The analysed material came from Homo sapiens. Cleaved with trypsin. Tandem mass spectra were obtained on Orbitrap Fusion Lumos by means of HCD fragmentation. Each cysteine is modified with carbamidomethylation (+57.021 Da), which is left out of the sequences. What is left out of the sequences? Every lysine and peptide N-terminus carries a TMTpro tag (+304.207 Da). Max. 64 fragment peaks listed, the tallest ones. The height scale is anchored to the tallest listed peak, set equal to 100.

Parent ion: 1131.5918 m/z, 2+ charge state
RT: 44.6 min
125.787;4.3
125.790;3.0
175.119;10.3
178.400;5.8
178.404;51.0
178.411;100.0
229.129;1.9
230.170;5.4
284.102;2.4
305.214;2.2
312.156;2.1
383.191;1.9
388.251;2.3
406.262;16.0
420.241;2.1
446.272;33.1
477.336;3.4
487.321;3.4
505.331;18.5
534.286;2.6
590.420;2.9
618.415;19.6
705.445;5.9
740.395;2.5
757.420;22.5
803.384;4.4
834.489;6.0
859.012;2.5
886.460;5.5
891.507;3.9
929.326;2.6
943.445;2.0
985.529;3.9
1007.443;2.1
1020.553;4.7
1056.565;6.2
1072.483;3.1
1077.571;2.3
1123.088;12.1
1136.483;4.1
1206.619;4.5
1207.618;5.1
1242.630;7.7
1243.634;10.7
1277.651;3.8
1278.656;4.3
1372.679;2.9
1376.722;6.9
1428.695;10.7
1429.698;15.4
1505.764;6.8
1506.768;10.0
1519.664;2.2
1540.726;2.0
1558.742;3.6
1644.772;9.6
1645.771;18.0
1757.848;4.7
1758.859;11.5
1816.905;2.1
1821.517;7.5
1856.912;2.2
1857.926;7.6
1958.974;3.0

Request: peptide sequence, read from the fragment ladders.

The 2+ precursor ion, m/z 1131.5918, has neutral mass 2261.169 Da.

y-ion ladder, read starting at the C-terminus, from H2O plus a proton (19.018):
y1 175.119: +156.101 = R
y(n) 446.272: +271.153 = a stretch of undetermined residues
y(n) 757.420: +311.148 = a stretch of undetermined residues
y(n) 886.460: +129.040 = E
y(n) 985.529: +99.069 = V
y(n) 1056.565: +71.036 = A
y(n) 1242.630: +186.065 = maybe W, or A + D, or E + G; order not shown
y(n) 1428.695: +186.065 = maybe W, or A + D, or E + G; order not shown
y(n) 1644.772: +216.077 = maybe D + T, or E + S; order not shown
y(n) 1757.848: +113.076 = L/I
y(n) 1856.912: +99.064 = V
Difference between MH+ and the last y ion: 405.26 = T with the terminal +304.21

The b-ion series, read from the N-terminus, with a start of 1.007 (one proton):
b1 406.262: +405.255 = T with the terminal +304.21
b2 505.331: +99.069 = V
b3 618.415: +113.084 = L/I
b4 705.445: +87.030 = S
b5 834.489: +129.044 = E
b6 891.507: +57.018 = G
b7 1020.553: +129.046 = E
b8 1077.571: +57.018 = G
b9 1206.619: +129.048 = E
b10 1277.651: +71.032 = A
b11 1376.722: +99.071 = V
b12 1505.764: +129.042 = E
b(n) 1816.905: +311.141 = a stretch of undetermined residues

Sequence with mass gaps: TVLSEGEGEAVE[311.141][271.153]R. L is written for L/I.

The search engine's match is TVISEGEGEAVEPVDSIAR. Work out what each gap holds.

The gap of 311.141 is PVD, calculated 311.148.
The gap of 271.153 is SIA, calculated 271.153.
Whole peptide: calculated 2261.171 Da, measured 2261.169.

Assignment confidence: 0.99
Ions assigned:
175.12	y1
229.13	y2-NH3
305.21	tag ion
312.16	PVD internal
406.26	b1
446.27	y4
477.34	a2
487.32	b2-H2O
505.33	b2
590.42	a3
618.42	b3
705.45	b4
740.40	y7-NH3
757.42	y7
834.49	b5
886.46	y8
891.51	b6
985.53	y9
1020.55	b7
1056.57	y10
1077.57	b8
1123.09	parent-NH3^2
1206.62	b9
1207.62	b9 13C
1242.63	y12
1243.63	y12 13C
1277.65	b10
1278.66	b10 13C
1376.72	b11
1428.70	y14
1429.70	y14 13C
1505.76	b12
1506.77	b12 13C
1644.77	y16
1645.77	y16 13C
1757.85	y17
1816.91	b15
1856.91	y18